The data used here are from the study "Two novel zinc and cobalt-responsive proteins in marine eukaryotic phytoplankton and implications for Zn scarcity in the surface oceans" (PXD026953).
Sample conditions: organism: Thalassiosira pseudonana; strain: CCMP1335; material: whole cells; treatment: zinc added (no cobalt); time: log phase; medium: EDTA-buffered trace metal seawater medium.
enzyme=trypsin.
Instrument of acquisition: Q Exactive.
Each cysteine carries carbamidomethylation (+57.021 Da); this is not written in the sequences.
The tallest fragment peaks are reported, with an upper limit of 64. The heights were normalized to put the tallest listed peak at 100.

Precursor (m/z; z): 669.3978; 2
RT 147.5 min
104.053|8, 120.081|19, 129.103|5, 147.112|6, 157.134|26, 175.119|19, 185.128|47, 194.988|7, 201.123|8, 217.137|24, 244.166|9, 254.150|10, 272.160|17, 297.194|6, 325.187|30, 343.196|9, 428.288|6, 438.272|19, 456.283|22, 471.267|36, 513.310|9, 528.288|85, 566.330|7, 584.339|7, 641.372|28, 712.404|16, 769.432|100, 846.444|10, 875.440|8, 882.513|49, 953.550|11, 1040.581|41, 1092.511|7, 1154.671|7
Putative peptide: ALISALGALGPAQR
Confidence in the match: near certain, 99%
Molecular formula: C59H104N18O17; Calculated monoisotopic mass: 1336.7827 Da; Precursor error: -1.2 ppm; Cleavages seen: 10 of 13; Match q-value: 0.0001; Observed mass: 1336.781 Da
Identified fragments:
157.13 → a2
175.12 → y1
185.13 → b2
201.12 → IS internal
254.15 → ISA-H2O internal
272.16 → ISA internal
428.29 → a5
438.27 → b5-H2O
456.28 → b5
471.27 → y4
528.29 → y5
641.37 → y6
712.40 → y7
769.43 → y8
882.51 → y9
953.55 → y10
1040.58 → y11